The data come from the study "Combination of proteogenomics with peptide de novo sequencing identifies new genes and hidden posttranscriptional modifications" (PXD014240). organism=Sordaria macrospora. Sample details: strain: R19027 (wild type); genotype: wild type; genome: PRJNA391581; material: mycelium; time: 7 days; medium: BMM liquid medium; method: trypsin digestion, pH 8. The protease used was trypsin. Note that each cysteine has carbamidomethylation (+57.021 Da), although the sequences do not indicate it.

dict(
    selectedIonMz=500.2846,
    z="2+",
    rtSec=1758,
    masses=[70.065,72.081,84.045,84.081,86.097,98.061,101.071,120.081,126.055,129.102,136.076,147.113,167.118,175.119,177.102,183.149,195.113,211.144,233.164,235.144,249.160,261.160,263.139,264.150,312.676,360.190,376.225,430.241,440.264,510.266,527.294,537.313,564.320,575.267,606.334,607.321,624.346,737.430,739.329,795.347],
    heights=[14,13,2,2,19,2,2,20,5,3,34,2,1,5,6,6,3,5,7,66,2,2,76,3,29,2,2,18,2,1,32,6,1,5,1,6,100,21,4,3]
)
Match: VYLPPPGTR
How sure: 0.99
Other contenders: -
Mods: none
Theoretical neutral mass: 998.5549 Da
Precursor error: -0.3 ppm
Matched intensity: 85%
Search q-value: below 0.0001
From protein: Uncharacterized protein (SMACR_10001, A0A8S8ZEX0)
Precursor neutral mass: 998.555 Da
Order not shown by the fragments: V1-Y2, P6-T8
Peak annotations: 70.065: P immonium, 72.081: V immonium, 86.097: L/I immonium, 136.076: Y immonium, 167.118: int PP-CO, 175.119: y1, 183.149: int LP-CO, 195.113: int PP, 211.144: int LP, 235.144: a2, 263.139: b2, 264.150: y5^2, 312.676: y6^2, 376.225: b3, 430.241: y4, 510.266: y5-NH3, 527.294: y5, 606.334: y6-H2O, 607.321: y6-NH3, 624.346: y6, 737.430: y7